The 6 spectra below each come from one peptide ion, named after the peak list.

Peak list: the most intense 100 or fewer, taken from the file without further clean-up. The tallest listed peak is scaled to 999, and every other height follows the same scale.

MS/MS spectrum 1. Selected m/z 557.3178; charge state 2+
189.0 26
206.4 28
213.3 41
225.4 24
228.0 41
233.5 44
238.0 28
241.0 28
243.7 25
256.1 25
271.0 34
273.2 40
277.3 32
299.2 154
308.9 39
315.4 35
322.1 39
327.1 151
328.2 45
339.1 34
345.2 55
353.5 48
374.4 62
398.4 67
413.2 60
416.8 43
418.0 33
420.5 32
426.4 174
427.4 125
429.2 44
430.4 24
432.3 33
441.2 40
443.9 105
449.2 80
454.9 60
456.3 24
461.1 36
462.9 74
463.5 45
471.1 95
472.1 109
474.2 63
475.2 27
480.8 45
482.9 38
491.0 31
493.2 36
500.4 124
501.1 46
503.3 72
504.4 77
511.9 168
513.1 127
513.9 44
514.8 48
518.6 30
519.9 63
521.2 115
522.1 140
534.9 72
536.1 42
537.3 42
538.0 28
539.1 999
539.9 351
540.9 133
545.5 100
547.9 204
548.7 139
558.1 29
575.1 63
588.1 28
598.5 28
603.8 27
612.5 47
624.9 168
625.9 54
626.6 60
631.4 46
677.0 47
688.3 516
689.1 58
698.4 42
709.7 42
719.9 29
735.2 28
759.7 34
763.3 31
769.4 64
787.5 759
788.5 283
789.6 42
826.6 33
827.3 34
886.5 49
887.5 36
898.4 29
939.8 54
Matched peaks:
345.2,y3 +GLR
474.2,y4 +E
688.3,y6 +DV
787.5,y7 +V
886.5,y8 +V
443.9,y8^2+
500.4,y9^2+ +L
228.0,b3 +GGL
327.1,b4 +V
426.4,b5 +V
299.2,a4
475.2,y4 isotope
788.5,y7 isotope
887.5,y8 isotope
Best match: GGLVVDVEGLR
Confidence: 99%
Cleavages seen: 6 of 10
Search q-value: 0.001
Source protein: S1 motif domain-containing protein (KP509_32G044800, A0A8T2QUX6)

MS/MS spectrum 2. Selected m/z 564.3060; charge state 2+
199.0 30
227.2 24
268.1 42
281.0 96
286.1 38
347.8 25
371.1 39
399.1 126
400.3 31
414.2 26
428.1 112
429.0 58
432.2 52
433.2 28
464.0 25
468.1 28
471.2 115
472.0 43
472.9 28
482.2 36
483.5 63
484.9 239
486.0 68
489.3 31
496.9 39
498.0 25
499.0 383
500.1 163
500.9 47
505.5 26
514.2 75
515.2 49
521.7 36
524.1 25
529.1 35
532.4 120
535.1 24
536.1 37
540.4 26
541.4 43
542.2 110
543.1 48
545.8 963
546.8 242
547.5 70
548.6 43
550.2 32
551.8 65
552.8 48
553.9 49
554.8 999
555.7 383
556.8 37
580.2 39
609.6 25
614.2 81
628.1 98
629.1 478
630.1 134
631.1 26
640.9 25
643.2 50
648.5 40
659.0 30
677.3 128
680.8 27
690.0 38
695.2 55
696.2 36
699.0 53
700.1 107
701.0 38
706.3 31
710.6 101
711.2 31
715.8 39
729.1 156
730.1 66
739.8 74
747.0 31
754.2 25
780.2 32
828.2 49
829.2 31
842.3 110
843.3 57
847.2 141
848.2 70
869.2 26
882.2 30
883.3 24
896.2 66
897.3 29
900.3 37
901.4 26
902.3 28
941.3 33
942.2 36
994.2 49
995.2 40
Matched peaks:
428.1,y4
484.9,y5 +G
614.2,y6 +E
729.1,y7 +D
842.3,y8 +L
941.3,y9 +V
471.2,y9^2+
286.1,b3 +VSV
399.1,b4 +L
514.2,b5 +D
643.2,b6 +E
700.1,b7 +G
268.1,b3-18
371.1,a4
486.0,y5 isotope
701.0,b7 isotope
730.1,y7 isotope
843.3,y8 isotope
Best match: VSVLDEGPVGR
Confidence: 99%
Cleavages seen: 6 of 10
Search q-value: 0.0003
Source protein: Activator of Hsp90 ATPase AHSA1-like N-terminal domain-containing protein (KP509_32G040500, A0A8T2QU78)

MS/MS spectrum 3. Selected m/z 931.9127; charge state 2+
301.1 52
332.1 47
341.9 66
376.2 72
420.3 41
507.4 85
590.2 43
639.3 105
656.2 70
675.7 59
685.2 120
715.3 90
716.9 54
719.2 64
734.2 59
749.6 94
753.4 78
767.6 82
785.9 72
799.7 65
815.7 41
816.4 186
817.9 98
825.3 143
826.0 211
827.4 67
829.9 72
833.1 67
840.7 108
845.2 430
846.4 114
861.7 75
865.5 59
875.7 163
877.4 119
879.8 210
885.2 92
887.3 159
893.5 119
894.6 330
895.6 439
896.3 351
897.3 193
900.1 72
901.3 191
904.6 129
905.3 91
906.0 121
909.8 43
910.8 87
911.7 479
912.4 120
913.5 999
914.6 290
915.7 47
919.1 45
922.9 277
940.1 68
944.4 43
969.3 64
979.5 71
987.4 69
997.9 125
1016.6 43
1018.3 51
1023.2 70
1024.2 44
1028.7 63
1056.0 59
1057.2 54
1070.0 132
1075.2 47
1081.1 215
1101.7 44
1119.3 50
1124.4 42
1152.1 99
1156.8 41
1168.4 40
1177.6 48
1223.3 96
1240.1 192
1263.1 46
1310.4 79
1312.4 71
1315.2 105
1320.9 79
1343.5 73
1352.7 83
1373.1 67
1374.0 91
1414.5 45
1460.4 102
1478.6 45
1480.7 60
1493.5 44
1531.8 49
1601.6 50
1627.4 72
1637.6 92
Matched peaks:
845.2,y8
944.4,y9 +V
1531.8,y15
332.1,b3 +SPF
734.2,b7
1018.3,b10 +NAV
1352.7,b13 +GYN
827.4,y8-18
901.3,b9-18
922.9,precursor-18^2+
Best match: SPFSDEANAVGYNYSGGK
Confidence: 90%
Cleavages seen: 5 of 17
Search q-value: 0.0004
Source protein: Protein phosphatase (KP509_13G062800, A0A8T2TIF5)

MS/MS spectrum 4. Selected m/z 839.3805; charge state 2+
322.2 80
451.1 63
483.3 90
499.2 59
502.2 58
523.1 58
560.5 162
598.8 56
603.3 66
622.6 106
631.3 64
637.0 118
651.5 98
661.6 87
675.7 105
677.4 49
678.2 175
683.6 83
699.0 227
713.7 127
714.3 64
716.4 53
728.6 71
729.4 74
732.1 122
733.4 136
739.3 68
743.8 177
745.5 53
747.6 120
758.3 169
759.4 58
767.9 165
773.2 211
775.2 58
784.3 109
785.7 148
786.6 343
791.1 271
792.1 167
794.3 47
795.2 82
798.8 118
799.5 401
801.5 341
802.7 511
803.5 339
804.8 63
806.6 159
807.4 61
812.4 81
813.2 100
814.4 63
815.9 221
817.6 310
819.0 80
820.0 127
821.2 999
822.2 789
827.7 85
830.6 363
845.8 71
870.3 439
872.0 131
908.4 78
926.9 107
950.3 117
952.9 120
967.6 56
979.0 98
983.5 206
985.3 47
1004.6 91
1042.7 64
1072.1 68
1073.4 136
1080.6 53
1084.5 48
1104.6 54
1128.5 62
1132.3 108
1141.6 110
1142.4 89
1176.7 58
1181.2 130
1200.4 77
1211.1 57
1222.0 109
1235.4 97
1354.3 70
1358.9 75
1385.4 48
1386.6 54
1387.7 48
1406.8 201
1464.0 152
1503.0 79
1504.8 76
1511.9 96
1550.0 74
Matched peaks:
322.2,y2 +FR
451.1,y3 +E
799.5,y6 +SNM(ox)
870.3,y7 +A
983.5,y8 +I
1084.5,y9 +T
1141.6,y10 +G
1386.6,y13 +GST
1080.6,b11
677.4,b7-18
678.2,b7-17
830.6,precursor-18^2+
1387.7,y13 isotope
Best match: QYGSTGTIASNM(ox)EFR
Confidence: 90%
Cleavages seen: 9 of 14
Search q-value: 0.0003
Source protein: 4-coumarate--CoA ligase (KP509_25G005600, A0A8T2RMJ8)

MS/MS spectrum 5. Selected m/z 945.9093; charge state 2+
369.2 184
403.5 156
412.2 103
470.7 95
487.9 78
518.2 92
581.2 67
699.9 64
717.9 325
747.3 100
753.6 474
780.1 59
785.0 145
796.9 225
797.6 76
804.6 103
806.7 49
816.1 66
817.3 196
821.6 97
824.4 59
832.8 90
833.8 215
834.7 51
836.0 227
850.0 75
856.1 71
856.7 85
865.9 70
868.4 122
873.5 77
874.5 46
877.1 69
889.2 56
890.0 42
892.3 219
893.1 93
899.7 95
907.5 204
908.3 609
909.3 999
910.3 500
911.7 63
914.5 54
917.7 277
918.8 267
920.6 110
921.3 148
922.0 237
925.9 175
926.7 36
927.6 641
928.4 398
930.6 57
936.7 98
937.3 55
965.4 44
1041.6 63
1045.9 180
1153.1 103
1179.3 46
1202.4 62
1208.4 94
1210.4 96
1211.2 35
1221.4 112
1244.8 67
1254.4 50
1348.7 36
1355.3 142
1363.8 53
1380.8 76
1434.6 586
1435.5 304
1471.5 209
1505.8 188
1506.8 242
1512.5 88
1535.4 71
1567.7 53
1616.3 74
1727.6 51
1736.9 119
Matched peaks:
518.2,y4
747.3,y6 +TQ
965.4,y8 +SM
1208.4,y10 +NE
1434.6,y12 +PE
717.9,y12^2+
1505.8,y13 +A
753.6,y13^2+
817.3,y14^2+ +Q
797.6,b7
369.2,b3-17
908.3,b8-18
909.3,b8-17
1471.5,b13-17
1727.6,b15-17
910.3,b8-17 isotope
1435.5,y12 isotope
Best match: QEQAPENESMTQDQQK
Confidence: 99%
Cleavages seen: 8 of 15
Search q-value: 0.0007
Source protein: Uncharacterized protein (KP509_34G055000, A0A8T2QK62)

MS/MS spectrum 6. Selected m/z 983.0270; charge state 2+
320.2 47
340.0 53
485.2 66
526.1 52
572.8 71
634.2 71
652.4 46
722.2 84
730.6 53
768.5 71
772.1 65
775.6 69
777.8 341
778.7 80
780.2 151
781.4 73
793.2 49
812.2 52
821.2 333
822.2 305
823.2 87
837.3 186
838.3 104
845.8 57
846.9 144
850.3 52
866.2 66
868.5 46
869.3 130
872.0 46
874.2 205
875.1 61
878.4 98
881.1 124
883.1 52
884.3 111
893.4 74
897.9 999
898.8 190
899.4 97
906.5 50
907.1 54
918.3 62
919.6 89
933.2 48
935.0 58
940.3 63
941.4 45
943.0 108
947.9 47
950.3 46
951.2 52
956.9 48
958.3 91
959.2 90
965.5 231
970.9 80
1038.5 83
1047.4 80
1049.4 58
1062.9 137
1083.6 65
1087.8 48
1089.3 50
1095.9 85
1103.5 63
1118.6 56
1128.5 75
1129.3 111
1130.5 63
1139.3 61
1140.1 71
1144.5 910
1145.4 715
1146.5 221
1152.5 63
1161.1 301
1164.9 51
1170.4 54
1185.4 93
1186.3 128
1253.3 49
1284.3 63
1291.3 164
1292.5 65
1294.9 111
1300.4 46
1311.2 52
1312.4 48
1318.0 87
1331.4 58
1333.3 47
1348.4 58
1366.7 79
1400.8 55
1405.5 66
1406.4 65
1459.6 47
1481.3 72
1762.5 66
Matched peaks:
485.2,y5
780.2,y8 +PPT
837.3,y9 +G
1047.4,y11 +PL
1144.5,y12 +P
572.8,y12^2+
897.9,y18^2+
821.2,b8
918.3,b9 +P
1128.5,b11 +PL
1185.4,b12 +G
793.2,a8
781.4,y8 isotope
838.3,y9 isotope
1145.4,y12 isotope
Best match: AVPYEGGFPPLGPPTPIAGK
Confidence: 99%
Cleavages seen: 6 of 19
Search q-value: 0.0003
Source protein: Acetyl-CoA carboxylase (KP509_39G027900, A0A8T2Q013)

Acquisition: The biological source of the sample is Ceratopteris richardii. Native protein complexes of fern (Ceratopteris richardii) frond extract were separated by size exclusion chromatography to profile co-fractionating proteins. Runs are consecutive fractions of a single separation, with no treatment comparison. Protein digestion was performed with trypsin. Tandem mass spectra were obtained on Orbitrap Fusion. Expect fragment mass errors of up to 0.5 m/z.